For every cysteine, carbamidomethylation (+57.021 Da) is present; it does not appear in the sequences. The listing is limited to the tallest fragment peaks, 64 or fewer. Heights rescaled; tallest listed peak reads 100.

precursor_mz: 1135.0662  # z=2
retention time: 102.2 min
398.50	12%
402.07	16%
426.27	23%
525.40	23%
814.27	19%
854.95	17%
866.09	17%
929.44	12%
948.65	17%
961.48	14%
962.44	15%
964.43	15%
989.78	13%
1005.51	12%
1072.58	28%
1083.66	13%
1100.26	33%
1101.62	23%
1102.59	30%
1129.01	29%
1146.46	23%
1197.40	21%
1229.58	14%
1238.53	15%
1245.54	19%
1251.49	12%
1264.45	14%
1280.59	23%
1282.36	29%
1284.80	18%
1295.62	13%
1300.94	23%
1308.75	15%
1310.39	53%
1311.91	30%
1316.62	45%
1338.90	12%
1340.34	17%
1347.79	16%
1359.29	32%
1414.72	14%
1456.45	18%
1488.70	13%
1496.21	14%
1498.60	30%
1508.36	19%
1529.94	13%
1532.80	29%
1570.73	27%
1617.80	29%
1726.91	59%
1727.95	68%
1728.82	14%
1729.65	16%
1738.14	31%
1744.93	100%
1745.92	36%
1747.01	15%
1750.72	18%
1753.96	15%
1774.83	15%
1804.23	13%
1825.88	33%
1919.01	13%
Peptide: (fo)-FLHVPDTFEGHFDGVPVISK
Posterior probability: 0.40
Matched peaks: 426.27 b3, 525.40 b4 or y5-H2O, 961.48 y9, 1284.80 y12, 1308.75 b11, 1414.72 y13-NH3, 1532.80 y14, 1570.73 b13, 1726.91 b15, 1744.93 y16, 1745.92 y16 13C

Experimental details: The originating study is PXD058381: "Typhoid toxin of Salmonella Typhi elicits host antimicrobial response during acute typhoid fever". Organism(s): Homo sapiens. Sample details: material: blood plasma, immunodepleted of 14 abundant proteins. Protein digestion was performed with trypsin. The mass spectrometer used was LTQ Orbitrap Elite, with CID as the fragmentation method. Fragment m/z values are accurate only to about 0.5.